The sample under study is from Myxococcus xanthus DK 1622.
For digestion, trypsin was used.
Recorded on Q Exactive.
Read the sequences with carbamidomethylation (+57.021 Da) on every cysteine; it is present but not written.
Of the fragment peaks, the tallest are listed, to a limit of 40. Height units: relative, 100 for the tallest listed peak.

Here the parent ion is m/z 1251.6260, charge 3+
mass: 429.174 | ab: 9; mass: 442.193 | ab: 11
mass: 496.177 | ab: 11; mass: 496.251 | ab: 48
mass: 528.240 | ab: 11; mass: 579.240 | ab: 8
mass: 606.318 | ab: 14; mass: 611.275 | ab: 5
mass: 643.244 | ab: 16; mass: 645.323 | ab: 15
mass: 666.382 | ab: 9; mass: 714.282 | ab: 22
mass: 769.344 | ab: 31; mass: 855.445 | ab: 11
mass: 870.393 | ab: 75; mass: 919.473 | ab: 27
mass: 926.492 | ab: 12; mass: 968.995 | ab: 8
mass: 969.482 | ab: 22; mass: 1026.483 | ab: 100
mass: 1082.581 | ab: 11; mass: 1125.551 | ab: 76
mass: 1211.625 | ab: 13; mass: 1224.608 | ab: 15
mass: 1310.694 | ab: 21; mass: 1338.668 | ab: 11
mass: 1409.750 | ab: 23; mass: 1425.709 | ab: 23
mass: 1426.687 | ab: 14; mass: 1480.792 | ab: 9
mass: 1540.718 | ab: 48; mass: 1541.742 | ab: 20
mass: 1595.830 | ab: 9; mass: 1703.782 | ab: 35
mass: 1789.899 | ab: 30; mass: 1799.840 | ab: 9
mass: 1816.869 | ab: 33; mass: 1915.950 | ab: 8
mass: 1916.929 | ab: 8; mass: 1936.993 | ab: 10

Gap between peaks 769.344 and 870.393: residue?
Between the peaks lies a gap of 101.049, matching threonine (T), for which the residue mass is 101.048.

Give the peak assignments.
int. ADNQ 429.174, b5-18 442.193, y4 496.251, b13(2+) 606.318, y5 611.275, b7 645.323, y7 769.344, b9 855.445, y8 870.393, b19(2+) 919.473, b10 926.492, b20(2+) 968.995, y9 969.482, y10 1026.483, b12 1082.581, y11 1125.551, b13 1211.625, y12 1224.608, b14 1310.694, y13 1338.668, b15 1409.750, y14 1425.709, b16 1480.792, y15 1540.718, b17 1595.830, y16 1703.782, b36(2+) 1789.899, y17-17 1799.840, y17 1816.869, y18 1915.950, b20 1936.993

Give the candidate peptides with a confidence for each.
ATDTAGKPLAGVEVVADNQVLYDSNVVGVTGTDGTYR
Reliability: 99%

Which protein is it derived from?
Uncharacterized protein (MXAN_2462, Q1D9J1), residues 79 to 115.

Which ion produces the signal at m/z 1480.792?
m/z 1480.792 is labelled b16, which refers to the first 16 residues (ATDTAGKPLAGVEVVA), charge 1+.

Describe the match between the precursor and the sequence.
+0.6 ppm, based on a calculated m/z of 1251.6253.

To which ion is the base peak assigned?
The signal at m/z 1026.483 is annotated y10: the last 10 residues (GVTGTDGTYR), charge 1+.